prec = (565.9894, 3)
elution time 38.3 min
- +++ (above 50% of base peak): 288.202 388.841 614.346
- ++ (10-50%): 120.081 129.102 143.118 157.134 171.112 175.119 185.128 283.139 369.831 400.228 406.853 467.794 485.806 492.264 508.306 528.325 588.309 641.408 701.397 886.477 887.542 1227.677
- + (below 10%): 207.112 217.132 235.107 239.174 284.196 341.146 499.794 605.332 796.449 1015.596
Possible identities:
1. VALANPDQFVLKPQR, 0.99
Modified residues: none; Chemical formula: C77H126N22O21; Precursor mass error: -0.2 ppm; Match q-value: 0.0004; Precursor neutral mass: 1694.946 Da
Assignments:
mz,ion
614.35,y_10(2+)
171.11,b_2
400.23,y_3
887.54,y_7
143.12,a_2
508.31,y_8(2+)
120.08,imm(F)
641.41,y_5
185.13,int(AL)
175.12,y_1
1227.68,y_10
283.14,int(ANP)
528.33,y_4
157.13,int(AL-28)
499.79,y_8-17(2+)
284.20,b_3
605.33,y_10-18(2+)
1015.60,y_8
341.15,int(PDQ)

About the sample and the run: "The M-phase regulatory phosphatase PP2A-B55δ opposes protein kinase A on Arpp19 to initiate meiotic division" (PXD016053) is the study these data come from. The biological source of the sample is Xenopus laevis. Enzyme used for proteolysis: trypsin. Acquired on Q Exactive Plus.